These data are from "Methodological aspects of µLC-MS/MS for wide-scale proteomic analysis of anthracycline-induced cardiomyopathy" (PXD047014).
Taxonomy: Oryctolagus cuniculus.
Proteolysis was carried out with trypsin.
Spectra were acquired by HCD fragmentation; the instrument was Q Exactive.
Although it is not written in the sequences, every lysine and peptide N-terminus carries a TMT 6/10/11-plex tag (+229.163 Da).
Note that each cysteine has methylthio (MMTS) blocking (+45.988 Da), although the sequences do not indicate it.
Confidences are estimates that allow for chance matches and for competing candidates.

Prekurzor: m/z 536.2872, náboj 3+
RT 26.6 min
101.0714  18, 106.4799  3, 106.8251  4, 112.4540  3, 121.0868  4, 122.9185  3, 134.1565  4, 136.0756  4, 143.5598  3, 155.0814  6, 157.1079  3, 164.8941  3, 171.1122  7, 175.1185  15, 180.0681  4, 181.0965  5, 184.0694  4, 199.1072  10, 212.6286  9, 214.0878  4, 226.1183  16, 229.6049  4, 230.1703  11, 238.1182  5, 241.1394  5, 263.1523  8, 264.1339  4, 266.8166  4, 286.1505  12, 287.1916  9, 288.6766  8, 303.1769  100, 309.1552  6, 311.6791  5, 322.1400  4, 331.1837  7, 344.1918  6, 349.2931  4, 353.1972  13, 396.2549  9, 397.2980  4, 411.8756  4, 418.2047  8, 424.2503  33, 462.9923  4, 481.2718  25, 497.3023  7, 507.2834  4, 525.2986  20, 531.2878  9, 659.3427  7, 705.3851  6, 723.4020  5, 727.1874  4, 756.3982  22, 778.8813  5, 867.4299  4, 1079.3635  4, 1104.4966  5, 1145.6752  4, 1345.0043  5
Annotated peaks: 175.1185 = y1 | 303.1769 = y2 | 418.2047 = y3 | 531.2878 = y4 | 659.3427 = y6 | 756.3982 = y7 | 287.1916 = b1 | 424.2503 = b2 | 212.6286 = b2 2+ | 525.2986 = b3 | 263.1523 = b3 2+ | 311.6791 = b4 2+ | 723.4020 = b5 | 157.1079 = y1-H2O | 286.1505 = y2-NH3 | 867.4299 = y8-NH3 | 507.2834 = b3-H2O | 705.3851 = b5-H2O | 353.1972 = b5-H2O 2+ | 396.2549 = a2 | 497.3023 = a3 | 155.0814 = internal PG | 171.1122 = internal TP-CO | 181.0965 = internal TP-H2O | 199.1072 = internal TP | 226.1183 = internal QP | 101.0714 = imm(Q) | 230.1703 = whole tag
Top hit: GHTPTQPGALN(deam)QR 0.99
Molecular formula: C65[13C]4H112N21[15N]O22 | Monoisotopic mass: 1605.8426 Da | Matched intensity: 70% | Cleavages seen: 11 of 12